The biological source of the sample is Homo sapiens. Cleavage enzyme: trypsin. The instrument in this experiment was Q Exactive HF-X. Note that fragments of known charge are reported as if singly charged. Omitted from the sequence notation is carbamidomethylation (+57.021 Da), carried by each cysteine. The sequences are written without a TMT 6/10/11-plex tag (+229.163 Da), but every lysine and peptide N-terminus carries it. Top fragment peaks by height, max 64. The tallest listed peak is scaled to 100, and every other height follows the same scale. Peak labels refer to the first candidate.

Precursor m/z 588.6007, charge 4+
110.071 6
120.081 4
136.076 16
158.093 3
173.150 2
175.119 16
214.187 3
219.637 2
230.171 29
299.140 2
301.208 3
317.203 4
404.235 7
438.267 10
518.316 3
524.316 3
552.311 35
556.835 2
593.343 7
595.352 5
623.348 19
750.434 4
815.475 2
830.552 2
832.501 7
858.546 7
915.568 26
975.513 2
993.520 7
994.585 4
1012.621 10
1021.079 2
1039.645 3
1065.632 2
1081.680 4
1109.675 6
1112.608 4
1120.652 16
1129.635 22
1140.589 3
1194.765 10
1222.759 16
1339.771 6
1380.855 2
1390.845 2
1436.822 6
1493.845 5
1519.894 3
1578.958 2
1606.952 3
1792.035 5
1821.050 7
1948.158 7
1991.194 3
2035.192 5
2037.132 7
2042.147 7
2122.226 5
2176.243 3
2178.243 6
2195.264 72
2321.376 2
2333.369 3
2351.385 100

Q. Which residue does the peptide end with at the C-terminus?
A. Arginine (R).

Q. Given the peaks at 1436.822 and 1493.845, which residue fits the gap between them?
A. Measured gap 57.023 versus residue mass 57.021: a match to glycine (G).

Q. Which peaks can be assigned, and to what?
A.
m/z 175.119: y1
m/z 832.501: y4
m/z 1129.635: y7
m/z 1339.771: y9
m/z 1436.822: y10
m/z 1493.845: y11
m/z 1948.158: y13
m/z 2035.192: y14
m/z 317.203: b1
m/z 404.235: b2
m/z 858.546: b4
m/z 915.568: b5
m/z 1012.621: b6
m/z 1109.675: b7
m/z 1222.759: b8
m/z 1390.845: b10
m/z 1519.894: b11
m/z 1991.194: b13
m/z 158.093: y1-NH3
m/z 815.475: y4-NH3
m/z 1112.608: y7-NH3
m/z 830.552: a4
m/z 1081.680: a7
m/z 1194.765: a8
m/z 2351.385: precursor
m/z 230.171: whole tag

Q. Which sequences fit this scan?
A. SSPKGPPLPAENKWR [99%]

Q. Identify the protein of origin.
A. Centrosomal protein of 41 kDa (CEP41, Q9BYV8), residues 287 to 301.